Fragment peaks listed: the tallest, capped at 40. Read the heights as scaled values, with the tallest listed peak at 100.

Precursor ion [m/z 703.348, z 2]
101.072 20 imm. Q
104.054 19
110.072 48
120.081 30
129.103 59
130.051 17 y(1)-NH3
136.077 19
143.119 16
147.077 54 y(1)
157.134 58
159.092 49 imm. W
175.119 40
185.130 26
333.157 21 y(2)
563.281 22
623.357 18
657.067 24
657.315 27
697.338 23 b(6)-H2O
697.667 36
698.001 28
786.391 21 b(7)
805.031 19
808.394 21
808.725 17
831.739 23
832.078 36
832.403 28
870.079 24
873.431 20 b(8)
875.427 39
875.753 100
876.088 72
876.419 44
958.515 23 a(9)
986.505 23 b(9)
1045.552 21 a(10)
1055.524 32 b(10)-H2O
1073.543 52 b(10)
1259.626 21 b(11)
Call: RVSGEWASLSWQ (probable, 90%)
Chemical formula: C63H92N18O19; Monoisotopic mass: 1404.6786 Da; Explained intensity: 31%; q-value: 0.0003; Protein: Ribosomal protein L11 methyltransferase (prmA, A0A4P6HHA0); Location: 275-286; Measured neutral mass: 1404.681 Da; Residues whose order the peaks leave open: R1-A7

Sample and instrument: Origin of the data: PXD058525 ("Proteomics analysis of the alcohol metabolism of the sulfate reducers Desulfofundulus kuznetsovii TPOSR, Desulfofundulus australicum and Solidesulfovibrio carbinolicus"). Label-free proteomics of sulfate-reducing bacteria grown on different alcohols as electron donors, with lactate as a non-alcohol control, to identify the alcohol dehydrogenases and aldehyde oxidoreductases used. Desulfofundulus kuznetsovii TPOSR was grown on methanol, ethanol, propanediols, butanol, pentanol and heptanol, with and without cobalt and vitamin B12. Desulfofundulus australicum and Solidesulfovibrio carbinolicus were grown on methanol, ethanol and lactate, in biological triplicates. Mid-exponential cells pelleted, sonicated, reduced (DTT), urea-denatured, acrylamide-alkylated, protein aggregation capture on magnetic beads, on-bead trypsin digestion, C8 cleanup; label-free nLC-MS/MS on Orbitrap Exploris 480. Conditions of this sample: material: cells; genotype: wild type; treatment: electron donor: methanol; dose: 20 mM; medium: sulfate basal medium with cobalt and vitamin B12; time: mid-exponential phase. Digest: trypsin. Data were collected with HCD fragmentation on Orbitrap Exploris 480.